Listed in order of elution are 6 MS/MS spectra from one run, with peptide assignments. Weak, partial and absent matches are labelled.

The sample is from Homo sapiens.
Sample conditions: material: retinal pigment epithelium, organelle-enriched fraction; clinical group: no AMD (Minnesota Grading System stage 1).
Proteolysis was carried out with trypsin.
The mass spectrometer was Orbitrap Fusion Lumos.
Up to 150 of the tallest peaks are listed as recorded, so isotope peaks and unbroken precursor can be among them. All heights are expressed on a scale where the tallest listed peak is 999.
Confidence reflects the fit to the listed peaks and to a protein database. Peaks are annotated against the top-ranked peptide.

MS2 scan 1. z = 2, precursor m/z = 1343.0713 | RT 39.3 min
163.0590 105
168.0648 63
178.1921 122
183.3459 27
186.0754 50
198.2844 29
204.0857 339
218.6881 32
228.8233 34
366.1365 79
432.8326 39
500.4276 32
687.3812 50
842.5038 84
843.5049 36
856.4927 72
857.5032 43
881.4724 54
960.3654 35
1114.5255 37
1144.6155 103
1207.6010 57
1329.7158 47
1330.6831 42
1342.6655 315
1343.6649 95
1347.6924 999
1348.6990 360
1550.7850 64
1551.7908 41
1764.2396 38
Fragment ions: no assignments
Suggested sequence: not identified
Neutral mass: 2684.128 Da

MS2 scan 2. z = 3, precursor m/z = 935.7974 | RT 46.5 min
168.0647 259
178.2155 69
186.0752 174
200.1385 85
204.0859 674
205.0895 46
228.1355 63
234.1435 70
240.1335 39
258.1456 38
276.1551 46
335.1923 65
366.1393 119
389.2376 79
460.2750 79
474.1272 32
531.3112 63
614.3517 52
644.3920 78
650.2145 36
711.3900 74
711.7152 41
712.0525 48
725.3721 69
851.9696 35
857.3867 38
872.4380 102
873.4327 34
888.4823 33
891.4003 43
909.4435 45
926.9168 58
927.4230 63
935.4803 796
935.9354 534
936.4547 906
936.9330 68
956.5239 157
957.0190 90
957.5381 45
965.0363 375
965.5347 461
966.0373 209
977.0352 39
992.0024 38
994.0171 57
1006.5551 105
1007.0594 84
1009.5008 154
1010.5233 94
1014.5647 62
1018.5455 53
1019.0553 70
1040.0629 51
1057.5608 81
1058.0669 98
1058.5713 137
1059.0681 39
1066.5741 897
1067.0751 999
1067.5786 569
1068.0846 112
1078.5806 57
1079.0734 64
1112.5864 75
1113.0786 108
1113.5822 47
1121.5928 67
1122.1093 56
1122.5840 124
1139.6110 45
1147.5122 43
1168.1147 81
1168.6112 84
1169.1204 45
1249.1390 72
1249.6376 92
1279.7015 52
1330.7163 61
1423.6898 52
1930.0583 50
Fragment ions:
276.1551 y2 +EK
389.2376 y3 +L
460.2750 y4 +A
531.3112 y5 +A
644.3920 y6 +L
1014.5647 y9 +QEI
228.1355 b2 +NL
258.1456 y2-H2O
200.1385 a2
168.0647 HexNAc-2H2O
186.0752 HexNAc-H2O
204.0859 HexNAc
366.1393 HexHexNAc
711.3900 Y1+++
965.0363 Y0++
1066.5741 Y1++
1139.6110 Y1+Fuc++
1168.1147 Y2++
1249.1390 Y3++
205.0895 HexNAc isotope
965.5347 Y0++ isotope
966.0373 Y0++ 2nd isotope
1067.0751 Y1++ isotope
1067.5786 Y1++ 2nd isotope
1068.0846 Y1++ 3rd isotope
1168.6112 Y2++ isotope
1169.1204 Y2++ 2nd isotope
1249.6376 Y3++ isotope
Suggested sequence: NLEKN[Glycan:HexNAc2Hex2Fuc1]STKQEILAALEK
Probability: 90%
Mods: an N-glycan of composition HexNAc2Hex2Fuc1 on N5 | Formula: C117H201N25O53 | Monoisotopic mass: 2804.3802 Da | Neutral mass: 2804.370 Da

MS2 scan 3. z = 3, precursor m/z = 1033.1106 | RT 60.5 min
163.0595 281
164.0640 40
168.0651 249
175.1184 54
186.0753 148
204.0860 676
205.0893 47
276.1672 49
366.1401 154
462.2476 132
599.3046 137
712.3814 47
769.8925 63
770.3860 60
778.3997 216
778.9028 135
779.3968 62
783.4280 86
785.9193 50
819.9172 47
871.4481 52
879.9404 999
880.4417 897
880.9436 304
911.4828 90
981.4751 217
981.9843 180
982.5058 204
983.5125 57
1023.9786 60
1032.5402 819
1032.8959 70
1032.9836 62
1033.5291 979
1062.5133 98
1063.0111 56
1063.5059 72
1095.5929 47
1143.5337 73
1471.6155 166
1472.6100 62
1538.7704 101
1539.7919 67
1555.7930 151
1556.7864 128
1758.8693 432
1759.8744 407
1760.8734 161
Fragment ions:
175.1184 y1 +R
276.1672 y2 +T
462.2476 y3 +W
599.3046 y4 +H
712.3814 y5 +L
783.4280 y6 +A
911.4828 y7 +Q
982.5058 y8 +A
1095.5929 y9 +L
168.0651 HexNAc-2H2O
186.0753 HexNAc-H2O
204.0860 HexNAc
366.1401 HexHexNAc
778.3997 Y0++
879.9404 Y1++
981.4751 Y2++
1062.5133 Y3++
1143.5337 Y4++
1555.7930 Y0
1758.8693 Y1
205.0893 HexNAc isotope
778.9028 Y0++ isotope
880.4417 Y1++ isotope
880.9436 Y1++ 2nd isotope
981.9843 Y2++ isotope
983.5125 y8 isotope
1063.0111 Y3++ isotope
1063.5059 Y3++ 2nd isotope
1556.7864 Y0 isotope
1759.8744 Y1 isotope
1760.8734 Y1 2nd isotope
Suggested sequence: SAN[Glycan:HexNAc2Hex7]STLAQALHWTR selected as M+1
Probability: 90%
Mods: an N-glycan of composition HexNAc2Hex7 on N3 | Formula: C125H202N24O66 | Monoisotopic mass: 3095.3188 Da | Neutral mass: 3096.310 Da (M+1 peak)

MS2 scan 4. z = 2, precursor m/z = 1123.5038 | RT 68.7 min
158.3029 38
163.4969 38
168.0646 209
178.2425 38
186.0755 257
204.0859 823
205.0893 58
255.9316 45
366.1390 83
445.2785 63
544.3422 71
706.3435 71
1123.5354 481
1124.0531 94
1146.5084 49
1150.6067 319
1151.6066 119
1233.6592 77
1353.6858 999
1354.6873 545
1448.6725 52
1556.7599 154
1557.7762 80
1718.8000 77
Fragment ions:
445.2785 y4
544.3422 y5 +V
706.3435 b6
168.0646 HexNAc-2H2O
186.0755 HexNAc-H2O
204.0859 HexNAc
366.1390 HexHexNAc
1150.6067 Y0
1353.6858 Y1
1556.7599 Y2
1718.8000 Y3
205.0893 HexNAc isotope
1151.6066 Y0 isotope
1354.6873 Y1 isotope
1557.7762 Y2 isotope
Suggested sequence: YN[Glycan:HexNAc3Hex3]LSEVLQGK
Probability: 90%
Mods: an N-glycan of composition HexNAc3Hex3 on N2 | Formula: C93H152N16O47 | Monoisotopic mass: 2244.9996 Da | Neutral mass: 2244.993 Da

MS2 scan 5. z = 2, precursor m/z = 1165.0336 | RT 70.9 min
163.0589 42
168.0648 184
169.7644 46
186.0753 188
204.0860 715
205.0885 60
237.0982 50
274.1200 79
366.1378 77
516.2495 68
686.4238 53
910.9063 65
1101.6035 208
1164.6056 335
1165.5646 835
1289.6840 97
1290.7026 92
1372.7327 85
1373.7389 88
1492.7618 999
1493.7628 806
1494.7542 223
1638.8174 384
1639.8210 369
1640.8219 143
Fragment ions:
274.1200 b2 +LC[Carbamidomethyl]
516.2495 b4 +LE
168.0648 HexNAc-2H2O
186.0753 HexNAc-H2O
204.0860 HexNAc
366.1378 HexHexNAc
1289.6840 Y0
1492.7618 Y1
1638.8174 Y1+Fuc
205.0885 HexNAc isotope
1493.7628 Y1 isotope
1494.7542 Y1 2nd isotope
1639.8210 Y1+Fuc isotope
1640.8219 Y1+Fuc 2nd isotope
Suggested sequence: LC[Carbamidomethyl]LELAN[Glycan:HexNAc2Hex3Fuc1]TSIR selected as M+1
Probability: 90%
Mods: carbamidomethylation on C2 and an N-glycan of composition HexNAc2Hex3Fuc1 on N7 | Formula: C94H162N18O47S | Monoisotopic mass: 2327.0560 Da | Neutral mass: 2328.053 Da (M+1 peak)

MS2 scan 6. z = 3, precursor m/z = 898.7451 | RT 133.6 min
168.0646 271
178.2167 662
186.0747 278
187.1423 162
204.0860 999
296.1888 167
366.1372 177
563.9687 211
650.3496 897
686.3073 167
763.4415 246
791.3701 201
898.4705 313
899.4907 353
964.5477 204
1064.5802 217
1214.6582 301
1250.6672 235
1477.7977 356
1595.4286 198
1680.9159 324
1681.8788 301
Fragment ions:
650.3496 y6
763.4415 y7 +L
1064.5802 y10 +TSL
1250.6672 y11 +W
168.0646 HexNAc-2H2O
186.0747 HexNAc-H2O
204.0860 HexNAc
366.1372 HexHexNAc
1477.7977 Y0
1680.9159 Y1
Suggested sequence: LN[Glycan:HexNAc2Hex5]WTSLLPASFTK
Probability: 90%
Mods: an N-glycan of composition HexNAc2Hex5 on N2 | Formula: C116H184N18O54 | Monoisotopic mass: 2693.2205 Da | Neutral mass: 2693.213 Da